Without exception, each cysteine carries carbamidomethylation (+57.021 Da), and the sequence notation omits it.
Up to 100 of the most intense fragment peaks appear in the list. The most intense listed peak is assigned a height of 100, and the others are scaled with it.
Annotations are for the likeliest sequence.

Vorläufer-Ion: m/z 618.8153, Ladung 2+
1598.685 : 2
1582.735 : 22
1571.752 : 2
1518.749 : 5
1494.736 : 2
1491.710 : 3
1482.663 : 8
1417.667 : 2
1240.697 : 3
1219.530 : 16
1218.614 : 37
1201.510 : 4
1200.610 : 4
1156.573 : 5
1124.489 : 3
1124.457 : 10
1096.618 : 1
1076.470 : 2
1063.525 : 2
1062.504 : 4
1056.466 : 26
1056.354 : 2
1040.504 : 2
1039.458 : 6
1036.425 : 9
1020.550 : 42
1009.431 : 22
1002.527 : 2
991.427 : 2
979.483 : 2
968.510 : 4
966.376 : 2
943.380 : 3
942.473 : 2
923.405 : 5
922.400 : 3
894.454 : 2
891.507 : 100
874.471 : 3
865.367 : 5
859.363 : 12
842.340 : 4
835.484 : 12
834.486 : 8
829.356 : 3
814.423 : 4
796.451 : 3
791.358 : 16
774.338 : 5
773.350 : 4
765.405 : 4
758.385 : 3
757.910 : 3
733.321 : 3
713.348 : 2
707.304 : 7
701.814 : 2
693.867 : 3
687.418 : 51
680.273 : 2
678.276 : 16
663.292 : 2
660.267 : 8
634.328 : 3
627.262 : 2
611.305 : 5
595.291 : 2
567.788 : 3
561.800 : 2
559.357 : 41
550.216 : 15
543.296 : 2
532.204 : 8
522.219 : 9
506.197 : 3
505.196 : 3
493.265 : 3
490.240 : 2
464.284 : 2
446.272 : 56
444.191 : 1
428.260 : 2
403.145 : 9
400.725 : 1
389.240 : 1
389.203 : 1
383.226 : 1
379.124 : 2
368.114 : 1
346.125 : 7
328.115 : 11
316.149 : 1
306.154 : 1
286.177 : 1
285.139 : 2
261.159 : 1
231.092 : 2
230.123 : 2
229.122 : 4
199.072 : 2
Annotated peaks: 199.07 b2-H2O+; 328.12 b3-H2O+; 346.13 b3+; 403.15 b4+; 428.26 y3-H2O+; 446.27 y3+; 522.22 a5+; 532.20 b5-H2O+; 550.22 b5+; 559.36 y4+; 660.27 b6-H2O+; 678.28 b6+; 687.42 y5+; 773.35 b7-H2O+; 774.34 b7-NH3+; 791.36 b7+; 834.49 y6+; 874.47 y7-NH3+; 891.51 y7+; 1020.55 y8+; 1062.50 b9+
Peptide candidates:
  DTEGFQIGK(+86.04)R: 0.90
Modifications: hydroxyisobutyrylation on K9
Formula: C53H85N15O19
Explained intensity: 54%
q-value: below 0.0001
From protein: Short/branched chain specific acyl-CoA dehydrogenase, mitochondrial (Acadsb, Q9DBL1)
Observed mass: 1235.616 Da
Order taken from the database: D1-T2, G8-K9

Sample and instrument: The sample material stems from Mus musculus. The peptides come from proteins digested with trypsin. Spectra from timsTOF Pro. The software merged each recognised isotope cluster into one peak at charge 1.